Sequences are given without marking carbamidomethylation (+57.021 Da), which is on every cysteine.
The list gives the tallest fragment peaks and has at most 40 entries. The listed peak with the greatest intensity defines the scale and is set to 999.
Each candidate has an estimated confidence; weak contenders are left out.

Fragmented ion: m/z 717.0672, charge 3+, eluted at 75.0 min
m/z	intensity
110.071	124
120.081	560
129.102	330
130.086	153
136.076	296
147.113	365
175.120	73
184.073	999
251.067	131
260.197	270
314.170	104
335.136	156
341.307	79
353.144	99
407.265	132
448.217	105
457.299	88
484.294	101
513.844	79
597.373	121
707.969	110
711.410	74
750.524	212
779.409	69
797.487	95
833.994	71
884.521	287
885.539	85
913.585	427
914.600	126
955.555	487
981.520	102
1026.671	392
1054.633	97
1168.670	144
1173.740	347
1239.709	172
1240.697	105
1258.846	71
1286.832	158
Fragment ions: 147.113 is y1 +K, 260.197 is y2 +I, 484.294 is y4 +SH, 597.373 is y5 +L, 797.487 is y7 +SI, 884.521 is y8 +S, 955.555 is y9 +A, 1054.633 is y10 +V, 1168.670 is y11 +N, 1239.709 is y12 +A, 981.520 is b10, 129.102 is y1-H2O, 130.086 is y1-NH3, 353.144 is b4-H2O, 314.170 is int(LAE), 110.071 is imm. H
Matches:
1) EGPSLAELLANVASSILSHIK (confidence 99%)
Mods: none
Chemical formula: C95H161N25O31
Monoisotopic mass: 2148.1790 Da
Mass error: +0.3 ppm
Matched intensity: 38%
Bonds covered: 10 of 20
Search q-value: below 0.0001
From protein: Vacuolar protein sorting-associated protein 51 homolog (Vps51, Q3UVL4)
Protein positions: 438-458
Organism: Mus musculus
Stretches of unproven order: E1-L9, S15-I16, S18-H19

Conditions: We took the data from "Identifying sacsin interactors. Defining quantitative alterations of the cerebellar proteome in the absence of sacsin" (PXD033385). Species listed for the study: Homo sapiens and Mus musculus. Conditions of this sample: strain: C57BL/6; material: cerebellum; genotype: Sacs knockout; extract: whole tissue lysate (8 M urea); method: Orbitrap Exploris 480. Enzyme used for proteolysis: trypsin. Fragmentation by HCD.